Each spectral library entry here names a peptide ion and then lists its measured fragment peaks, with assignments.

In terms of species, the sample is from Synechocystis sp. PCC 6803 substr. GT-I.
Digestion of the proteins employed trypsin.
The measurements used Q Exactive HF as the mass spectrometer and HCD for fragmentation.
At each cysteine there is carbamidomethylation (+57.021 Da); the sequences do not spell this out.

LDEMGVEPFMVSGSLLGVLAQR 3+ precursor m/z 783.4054
moz 175.119 | y 80 | assignment y(1)
moz 201.123 | y 39 | assignment a(2)
moz 210.197 | y 32
moz 212.140 | y 56
moz 214.083 | y 48
moz 217.133 | y 40 | assignment int(PF-CO)
moz 229.118 | y 103 | assignment b(2)
moz 240.134 | y 272
moz 245.077 | y 31 | assignment int(DE)
moz 245.129 | y 50 | assignment int(PF)
moz 289.186 | y 27
moz 303.177 | y 69 | assignment y(2)
moz 353.218 | y 59
moz 358.161 | y 140 | assignment b(3)
moz 371.175 | y 29
moz 374.215 | y 196 | assignment y(3)
moz 376.169 | y 62 | assignment int(PFM)
moz 399.170 | y 37
moz 402.271 | y 33
moz 409.245 | y 28
moz 411.202 | y 30
moz 417.180 | y 28 | assignment int(EMGV)
moz 433.138 | y 30 | assignment int(DEMG)
moz 475.238 | y 38 | assignment int(PFMV)
moz 487.203 | y 31
moz 487.299 | y 195 | assignment y(4)
moz 489.201 | y 29 | assignment b(4)
moz 532.208 | y 41
moz 546.222 | y 32 | assignment b(5)
moz 569.294 | y 45
moz 586.271 | y 34
moz 586.367 | y 139 | assignment y(5)
moz 604.280 | y 40
moz 617.297 | y 32 | assignment a(6)
moz 643.389 | y 999 | assignment y(6)
moz 645.292 | y 117 | assignment b(6)
moz 673.301 | y 27
moz 687.403 | y 28
moz 688.312 | y 49
moz 755.143 | y 28
moz 756.325 | y 26 | assignment b(7)-H2O
moz 756.473 | y 488 | assignment y(7)
moz 774.334 | y 133 | assignment b(7)
moz 778.910 | y 30
moz 817.353 | y 41
moz 827.435 | y 46
moz 850.467 | y 53
moz 869.557 | y 87 | assignment y(8)
moz 878.436 | y 26
moz 956.588 | y 70 | assignment y(9)
moz 997.535 | y 40
moz 1013.612 | y 160 | assignment y(10)
moz 1018.456 | y 99 | assignment b(9)
moz 1082.634 | y 35 | assignment y(11)-H2O
moz 1100.643 | y 300 | assignment y(11)
moz 1112.564 | y 86
moz 1149.496 | y 117 | assignment b(10)
moz 1199.712 | y 79 | assignment y(12)
moz 1213.611 | y 107
moz 1248.563 | y 57 | assignment b(11)
moz 1326.695 | y 59
moz 1330.755 | y 34 | assignment y(13)
moz 1461.637 | y 58 | assignment b(14)-H2O
moz 1479.648 | y 29 | assignment b(14)
Estimated probability: 0.99

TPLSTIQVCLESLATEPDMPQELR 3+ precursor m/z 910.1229
moz 201.124 | y 35 | assignment int(LS)
moz 213.087 | y 67 | assignment int(PD)
moz 215.139 | y 19 | assignment int(TI)
moz 243.134 | y 36 | assignment int(LE)
moz 268.166 | y 40
moz 284.124 | y 20
moz 288.203 | y 54 | assignment y(2)
moz 304.215 | y 61
moz 312.156 | y 72 | assignment int(LES-H2O)
moz 312.191 | y 20 | assignment b(3)
moz 330.166 | y 20 | assignment int(LES)
moz 355.199 | y 31
moz 403.165 | y 65 | assignment int(CLE)
moz 429.258 | y 39
moz 455.256 | y 57
moz 472.187 | y 64 | assignment int(DMPQ)
moz 493.242 | y 144 | assignment y(8)^2+
moz 500.761 | y 51
moz 511.798 | y 56
moz 557.303 | y 60
moz 559.680 | y 50
moz 597.037 | y 24
moz 613.356 | y 50 | assignment b(6)
moz 621.824 | y 40
moz 642.352 | y 163 | assignment y(5)
moz 647.332 | y 75
moz 656.334 | y 61
moz 665.339 | y 52
moz 679.424 | y 36
moz 685.432 | y 24
moz 704.351 | y 220
moz 713.377 | y 20
moz 739.432 | y 20
moz 741.415 | y 102 | assignment b(7)
moz 773.398 | y 288 | assignment y(6)
moz 817.435 | y 68
moz 819.173 | y 53
moz 840.484 | y 195 | assignment b(8)
moz 847.189 | y 21
moz 847.521 | y 40
moz 853.194 | y 50
moz 868.032 | y 48
moz 875.543 | y 81
moz 881.543 | y 77
moz 888.423 | y 22 | assignment y(7)
moz 902.555 | y 48
moz 903.892 | y 89
moz 907.171 | y 42
moz 964.503 | y 100
moz 985.477 | y 999 | assignment y(8)
moz 1000.515 | y 140 | assignment b(9)
moz 1063.561 | y 19
moz 1067.483 | y 22
moz 1089.636 | y 42
moz 1113.598 | y 84 | assignment b(10)
moz 1114.502 | y 111
moz 1215.567 | y 269 | assignment y(10)
moz 1242.637 | y 63 | assignment b(11)
moz 1268.594 | y 54 | assignment y(11)-H2O
moz 1286.603 | y 146 | assignment y(11)
moz 1311.663 | y 181 | assignment b(12)-H2O
moz 1313.662 | y 49
moz 1329.667 | y 55 | assignment b(12)
moz 1333.665 | y 21
Estimated probability: 0.95

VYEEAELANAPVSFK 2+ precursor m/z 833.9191
moz 120.081 | y 27 | assignment F immonium
moz 129.102 | y 39 | assignment y(1)-H2O
moz 130.086 | y 36 | assignment y(1)-NH3
moz 133.086 | y 82
moz 136.076 | y 574 | assignment Y immonium
moz 147.113 | y 163 | assignment y(1)
moz 159.113 | y 35
moz 169.097 | y 37 | assignment int(AP)
moz 185.165 | y 27
moz 201.088 | y 169 | assignment int(EA)
moz 213.160 | y 82
moz 229.119 | y 28
moz 231.098 | y 29 | assignment int(EE-CO)
moz 235.144 | y 845 | assignment a(2)
moz 241.082 | y 75 | assignment int(EE-H2O)
moz 259.093 | y 184 | assignment int(EE)
moz 262.140 | y 131
moz 263.139 | y 599 | assignment b(2)
moz 265.118 | y 69 | assignment int(YE-CO)
moz 284.160 | y 35 | assignment int(PVS)
moz 293.113 | y 305 | assignment int(YE)
moz 294.182 | y 82 | assignment y(2)
moz 304.191 | y 75
moz 312.119 | y 113 | assignment int(EEA-H2O)
moz 312.228 | y 102
moz 314.171 | y 73 | assignment int(AEL)
moz 315.204 | y 38
moz 330.130 | y 195 | assignment int(EEA)
moz 375.225 | y 112
moz 381.214 | y 314 | assignment y(3)
moz 392.182 | y 214 | assignment b(3)
moz 422.156 | y 221 | assignment int(YEE)
moz 441.160 | y 55
moz 459.172 | y 93 | assignment int(EEAE)
moz 459.297 | y 136
moz 463.219 | y 28
moz 473.313 | y 38
moz 493.193 | y 144 | assignment int(YEEA)
moz 493.230 | y 49 | assignment a(4)
moz 521.226 | y 99 | assignment b(4)
moz 522.294 | y 98
moz 544.385 | y 30
moz 559.325 | y 38 | assignment y(5)-H2O
moz 564.267 | y 80 | assignment a(5)
moz 572.382 | y 28
moz 577.335 | y 999 | assignment y(5)
moz 592.262 | y 82 | assignment b(5)
moz 621.360 | y 103
moz 622.236 | y 76
moz 648.372 | y 305 | assignment y(6)
moz 721.305 | y 116 | assignment b(6)
moz 745.386 | y 32 | assignment y(7)-NH3
moz 762.415 | y 533 | assignment y(7)
moz 789.450 | y 35
moz 803.468 | y 29
moz 946.537 | y 648 | assignment y(9)
moz 972.545 | y 28
moz 1057.570 | y 61 | assignment y(10)-H2O
moz 1075.579 | y 551 | assignment y(10)
moz 1090.502 | y 70 | assignment b(10)
moz 1146.617 | y 454 | assignment y(11)
moz 1275.661 | y 288 | assignment y(12)
moz 1386.687 | y 65 | assignment y(13)-H2O
moz 1404.698 | y 264 | assignment y(13)
Estimated probability: 0.99